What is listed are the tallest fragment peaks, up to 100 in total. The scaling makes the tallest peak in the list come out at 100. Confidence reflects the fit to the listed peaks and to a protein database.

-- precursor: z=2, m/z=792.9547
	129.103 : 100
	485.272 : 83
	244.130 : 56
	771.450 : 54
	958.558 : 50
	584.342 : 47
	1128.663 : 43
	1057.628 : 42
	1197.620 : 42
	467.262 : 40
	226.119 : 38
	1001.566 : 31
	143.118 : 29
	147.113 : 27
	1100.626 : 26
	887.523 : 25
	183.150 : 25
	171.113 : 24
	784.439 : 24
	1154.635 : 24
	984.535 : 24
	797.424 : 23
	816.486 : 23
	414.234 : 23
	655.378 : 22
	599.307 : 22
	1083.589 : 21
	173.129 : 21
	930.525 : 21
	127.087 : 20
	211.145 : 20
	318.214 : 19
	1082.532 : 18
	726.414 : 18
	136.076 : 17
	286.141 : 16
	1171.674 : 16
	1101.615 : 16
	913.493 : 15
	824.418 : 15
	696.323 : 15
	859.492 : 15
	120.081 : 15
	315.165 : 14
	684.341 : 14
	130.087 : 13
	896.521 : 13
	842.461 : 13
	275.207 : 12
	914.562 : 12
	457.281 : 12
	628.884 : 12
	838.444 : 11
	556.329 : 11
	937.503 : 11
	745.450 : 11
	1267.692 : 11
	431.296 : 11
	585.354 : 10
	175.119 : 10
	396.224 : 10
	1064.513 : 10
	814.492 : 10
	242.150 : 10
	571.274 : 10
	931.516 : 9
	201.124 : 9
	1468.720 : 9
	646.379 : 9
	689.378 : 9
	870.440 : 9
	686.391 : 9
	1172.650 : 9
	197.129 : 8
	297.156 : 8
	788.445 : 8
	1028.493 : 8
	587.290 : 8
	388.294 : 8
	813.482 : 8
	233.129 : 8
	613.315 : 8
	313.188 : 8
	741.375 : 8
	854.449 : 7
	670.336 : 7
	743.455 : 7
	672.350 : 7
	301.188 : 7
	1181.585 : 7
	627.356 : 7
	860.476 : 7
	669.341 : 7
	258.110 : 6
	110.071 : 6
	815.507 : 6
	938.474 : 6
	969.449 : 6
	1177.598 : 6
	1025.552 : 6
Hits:
1) GIDKAVAAAVEELK[+43.0058]K: strong
Mods: carbamylation on K14 | Chemical formula: C69H121N19O23 | Theoretical neutral mass: 1583.8883 Da | Mass error: +4.1 ppm | Share of listed intensity explained: 44% | Observed mass: 1583.895 Da | Order not fixed by the main ion series: G1-I2
Peaks accounted for:
y1: 147.113
y2: 318.214
y3: 431.296
y5: 689.378
y6: 788.445
y7: 859.492
y8: 930.525
y9: 1001.566
y10: 1100.626
y11: 1171.674
b2: 171.113
b3: 286.141
b4: 414.234
b5: 485.272
b6: 584.342
b7: 655.378
b8: 726.414
b10: 896.521
b11: 1025.552
b13: 1267.692
y1-H2O: 129.103
y1-NH3: 130.087
y2-NH3: 301.188
y5-NH3: 672.350
y7-NH3: 842.461
y8-NH3: 913.493
y9-NH3: 984.535
y11-NH3: 1154.635
b4-H2O: 396.224
b5-H2O: 467.262
a2: 143.118
precursor-NH3²⁺: 784.439
internal AVA: 242.150
internal AVAA: 313.188
internal DKA: 315.165

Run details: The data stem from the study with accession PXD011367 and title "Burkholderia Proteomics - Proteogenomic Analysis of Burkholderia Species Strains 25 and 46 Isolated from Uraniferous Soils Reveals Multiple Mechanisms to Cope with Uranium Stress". organism=Burkholderia sp. H5.7(2011). Sample conditions: strain: SRS-46; genome: SAMN08567954; material: cells; treatment: untreated (no uranium); dose: 0 µM uranium; time: 1 day; medium: 4 M medium with 0.04% yeast extract. Enzyme: trypsin. Analysis was carried out on Q Exactive.